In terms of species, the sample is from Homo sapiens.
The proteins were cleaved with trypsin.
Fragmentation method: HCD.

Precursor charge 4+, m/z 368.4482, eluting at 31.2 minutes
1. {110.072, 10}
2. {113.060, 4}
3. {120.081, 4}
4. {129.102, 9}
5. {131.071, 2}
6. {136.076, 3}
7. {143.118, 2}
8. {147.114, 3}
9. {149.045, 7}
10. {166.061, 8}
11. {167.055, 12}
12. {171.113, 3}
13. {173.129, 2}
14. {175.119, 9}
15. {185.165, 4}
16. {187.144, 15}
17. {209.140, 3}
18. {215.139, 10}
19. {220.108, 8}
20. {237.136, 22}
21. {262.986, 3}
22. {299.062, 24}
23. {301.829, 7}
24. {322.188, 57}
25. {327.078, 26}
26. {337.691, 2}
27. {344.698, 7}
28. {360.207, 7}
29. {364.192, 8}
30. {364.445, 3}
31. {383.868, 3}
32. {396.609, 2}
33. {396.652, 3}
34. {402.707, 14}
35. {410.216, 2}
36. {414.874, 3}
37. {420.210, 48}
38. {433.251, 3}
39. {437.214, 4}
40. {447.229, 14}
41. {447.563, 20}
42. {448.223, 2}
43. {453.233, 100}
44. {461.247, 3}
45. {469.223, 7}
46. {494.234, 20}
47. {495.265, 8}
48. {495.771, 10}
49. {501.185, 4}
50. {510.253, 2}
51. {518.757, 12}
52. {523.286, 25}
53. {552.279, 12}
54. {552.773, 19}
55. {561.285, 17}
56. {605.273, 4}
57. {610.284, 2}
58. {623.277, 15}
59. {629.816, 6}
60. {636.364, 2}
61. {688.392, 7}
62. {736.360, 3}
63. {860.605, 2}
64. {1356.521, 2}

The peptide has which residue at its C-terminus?
R (arginine).

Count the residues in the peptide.
It has 12 residues.

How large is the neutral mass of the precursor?
Multiplying (m/z − 1.00728) by 4 gives a neutral mass of 1469.764 Da.

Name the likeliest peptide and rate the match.
LVHQEKLEGDFR - 99%

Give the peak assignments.
175.119 y1, 322.188 y2, 437.214 y3, 494.234 y4, 623.277 y5, 736.360 y6, 561.285 y9++, 629.816 y10++, 420.210 y10+++, 453.233 y11+++, 383.868 b10+++, 605.273 y5-H2O, 552.279 y9-H2O++, 552.773 y9-NH3++, 461.247 b4-NH3, 185.165 a2, 364.192 p-NH3++++, 209.140 int VH-CO, 237.136 int VH, 110.072 Imm-H, 120.081 Imm-F, 364.445 p-NH3++++ iso1

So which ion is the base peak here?
The ion observed at m/z 453.233 is y11+++. It represents the last 11 residues (VHQEKLEGDFR), charge 3+.

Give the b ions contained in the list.
b10.